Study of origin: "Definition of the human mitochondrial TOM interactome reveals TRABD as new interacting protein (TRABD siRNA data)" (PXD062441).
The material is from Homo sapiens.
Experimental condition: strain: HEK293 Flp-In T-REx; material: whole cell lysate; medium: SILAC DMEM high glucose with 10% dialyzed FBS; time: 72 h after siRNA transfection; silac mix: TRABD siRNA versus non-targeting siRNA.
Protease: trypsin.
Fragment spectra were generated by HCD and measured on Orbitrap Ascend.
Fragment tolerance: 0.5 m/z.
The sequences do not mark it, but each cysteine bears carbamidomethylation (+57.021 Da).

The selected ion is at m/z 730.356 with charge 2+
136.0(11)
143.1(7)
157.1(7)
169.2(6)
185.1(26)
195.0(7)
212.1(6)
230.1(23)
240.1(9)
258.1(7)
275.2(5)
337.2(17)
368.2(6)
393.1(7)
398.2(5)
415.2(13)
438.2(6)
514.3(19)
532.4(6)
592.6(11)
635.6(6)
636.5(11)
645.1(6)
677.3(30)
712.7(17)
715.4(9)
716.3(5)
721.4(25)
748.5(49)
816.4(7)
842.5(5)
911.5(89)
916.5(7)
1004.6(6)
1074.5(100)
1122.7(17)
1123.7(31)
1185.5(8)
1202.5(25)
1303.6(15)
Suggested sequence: GVTQYYAYVTER(+10.01)
How sure: 99%
Formula: C60[13C]6H96N12[15N]4O21
Calculated monoisotopic mass: 1458.7019 Da
Intensity explained: 70%
Bond coverage: 9 of 11
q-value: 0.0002
Protein match: Probable ATP-dependent RNA helicase DDX6 (DDX6, P26196)
Location: 308-319
Organism: Homo sapiens
Stretches of unproven order: G1-V2, T10-E11
Assigned peaks: y1 +R(+10.01) (185.1) | y3 +TE (415.2) | y4 +V (514.3) | y5 +Y (677.3) | y6 +A (748.5) | y7 +Y (911.5) | y8 +Y (1074.5) | y9 +Q (1202.5) | y10 +T (1303.6) | b2 +GV (157.1) | b3 +T (258.1) | y3-NH3 (398.2) | y9-NH3 (1185.5) | b3-H2O (240.1) | b4-H2O (368.2) | b5-NH3 (532.4) | a3 (230.1) | prec-H2O 2+ (721.4) | Y immonium (136.0)